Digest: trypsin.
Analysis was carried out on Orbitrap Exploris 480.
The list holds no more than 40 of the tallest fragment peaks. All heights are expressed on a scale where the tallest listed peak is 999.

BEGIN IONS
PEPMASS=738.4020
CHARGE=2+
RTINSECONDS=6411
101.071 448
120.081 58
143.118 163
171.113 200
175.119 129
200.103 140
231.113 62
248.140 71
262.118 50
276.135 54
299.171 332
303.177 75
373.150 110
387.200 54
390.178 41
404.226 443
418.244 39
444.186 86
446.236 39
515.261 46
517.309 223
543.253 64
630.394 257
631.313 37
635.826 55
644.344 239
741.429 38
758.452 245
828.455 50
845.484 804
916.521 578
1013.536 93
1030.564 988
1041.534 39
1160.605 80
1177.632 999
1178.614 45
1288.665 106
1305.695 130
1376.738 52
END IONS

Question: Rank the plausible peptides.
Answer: VAQFNASQLITQR [confident, 99%]

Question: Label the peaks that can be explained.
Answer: 175.119: y1; 303.177: y2; 404.226: y3; 517.309: y4; 630.394: y5; 758.452: y6; 845.484: y7; 916.521: y8; 1030.564: y9; 1177.632: y10; 1305.695: y11; 1376.738: y12; 171.113: b2; 299.171: b3; 446.236: b4; 387.200: y3-NH3; 741.429: y6-NH3; 828.455: y7-NH3; 1013.536: y9-NH3; 1160.605: y10-NH3; 1288.665: y11-NH3; 644.344: y11-H2O^2; 543.253: b5-NH3; 143.118: a2; 418.244: a4; 200.103: int(AQ); 248.140: int(QF-CO); 262.118: int(FN); 276.135: int(QF); 390.178: int(QFN); 101.071: imm(Q); 120.081: imm(F)

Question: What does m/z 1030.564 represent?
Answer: At m/z 1030.564 the ion is y9, which denotes the last 9 residues (NASQLITQR), charge 1+.

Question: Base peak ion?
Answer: Assignment for m/z 1177.632: y10, i.e. the last 10 residues (FNASQLITQR), charge 1+.

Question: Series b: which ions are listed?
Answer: b2, b3 and b4.